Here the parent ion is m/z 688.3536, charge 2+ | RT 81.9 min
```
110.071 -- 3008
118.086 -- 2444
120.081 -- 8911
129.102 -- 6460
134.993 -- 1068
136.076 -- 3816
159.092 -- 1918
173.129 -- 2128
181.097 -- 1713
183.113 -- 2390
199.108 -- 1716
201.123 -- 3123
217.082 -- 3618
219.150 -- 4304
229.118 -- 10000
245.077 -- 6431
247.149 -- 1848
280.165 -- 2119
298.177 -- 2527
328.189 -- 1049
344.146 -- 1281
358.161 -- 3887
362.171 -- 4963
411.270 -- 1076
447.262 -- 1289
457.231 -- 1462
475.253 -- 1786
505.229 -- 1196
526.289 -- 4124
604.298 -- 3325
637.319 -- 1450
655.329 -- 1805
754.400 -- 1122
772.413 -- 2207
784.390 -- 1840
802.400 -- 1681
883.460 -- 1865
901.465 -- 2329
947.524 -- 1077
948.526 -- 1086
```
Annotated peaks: y1 118.086 | immonium F 120.081 | internal TV-CO 173.129 | internal PT-H2O 181.097 | internal TV-H2O 183.113 | internal PT 199.108 | internal TV 201.123 | internal DE-CO 217.082 | a2 219.150 | y2-H2O 229.118 | internal DE 245.077 | b2 247.149 | internal PTV-H2O 280.165 | internal PTV 298.177 | internal VDL 328.189 | y3-H2O 344.146 | internal DLE 358.161 | b3 362.171 | a4 447.262 | y4-H2O 457.231 | b4 475.253 | internal PTVID 526.289 | b5 604.298 | internal PTVIDE 655.329 | y7-H2O 754.400 | y7 772.413 | b7-H2O 784.390 | b7 802.400 | b8-H2O 883.460 | b8 901.465
Hits: {"FVDLEPTVIDEV": "confident, 99%"}
Error: +0.6 ppm
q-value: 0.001
Observed mass: 1374.693 Da

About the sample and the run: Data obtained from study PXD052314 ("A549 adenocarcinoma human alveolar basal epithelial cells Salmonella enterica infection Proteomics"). Organisms in this study: Escherichia coli and Homo sapiens. The sample: strain: A549; material: cells. Measurement was carried out with no protease digestion. The instrument in this experiment was Orbitrap Exploris 480; ions were fragmented by HCD.